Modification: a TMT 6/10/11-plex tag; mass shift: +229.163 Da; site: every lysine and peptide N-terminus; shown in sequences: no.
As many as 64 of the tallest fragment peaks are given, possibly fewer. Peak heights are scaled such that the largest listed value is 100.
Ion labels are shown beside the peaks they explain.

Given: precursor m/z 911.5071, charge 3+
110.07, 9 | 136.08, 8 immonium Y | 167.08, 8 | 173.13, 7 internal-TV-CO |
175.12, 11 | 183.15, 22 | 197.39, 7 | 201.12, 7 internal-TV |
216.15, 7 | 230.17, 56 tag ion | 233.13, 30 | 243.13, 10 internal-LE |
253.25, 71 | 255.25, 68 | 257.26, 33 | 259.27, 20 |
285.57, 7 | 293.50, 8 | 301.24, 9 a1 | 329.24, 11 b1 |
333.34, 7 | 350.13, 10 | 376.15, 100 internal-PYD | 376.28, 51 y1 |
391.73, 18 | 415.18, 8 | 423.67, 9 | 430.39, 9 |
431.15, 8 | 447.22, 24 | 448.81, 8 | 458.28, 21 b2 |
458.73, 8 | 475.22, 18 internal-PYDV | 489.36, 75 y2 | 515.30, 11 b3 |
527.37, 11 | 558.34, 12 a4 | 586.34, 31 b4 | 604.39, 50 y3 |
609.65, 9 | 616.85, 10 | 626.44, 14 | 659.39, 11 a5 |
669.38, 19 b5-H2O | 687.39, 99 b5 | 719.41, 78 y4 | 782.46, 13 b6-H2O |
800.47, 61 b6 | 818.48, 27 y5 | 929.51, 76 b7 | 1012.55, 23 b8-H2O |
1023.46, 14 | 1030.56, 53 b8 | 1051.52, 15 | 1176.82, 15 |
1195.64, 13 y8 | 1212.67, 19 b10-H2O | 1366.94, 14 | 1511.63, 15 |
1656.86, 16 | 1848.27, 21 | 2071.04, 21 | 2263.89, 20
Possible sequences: {"VEGATLETVTPIPYDVVN(+0.98)DLK": "99%"}
Modifications: deamidation on N18
Molecular formula: C118[13C]8H204N24[15N]2O40
Calculated mass: 2731.4937 Da
Precursor error: +2.1 ppm
Intensity explained: 62%

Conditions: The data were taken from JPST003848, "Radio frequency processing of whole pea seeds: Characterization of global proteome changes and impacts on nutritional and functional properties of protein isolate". The sample is from Lathyrus oleraceus subsp. oleraceus. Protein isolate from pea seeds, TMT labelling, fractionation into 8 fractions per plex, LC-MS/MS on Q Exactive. The digesting enzyme was trypsin. Instrument of acquisition: Q Exactive.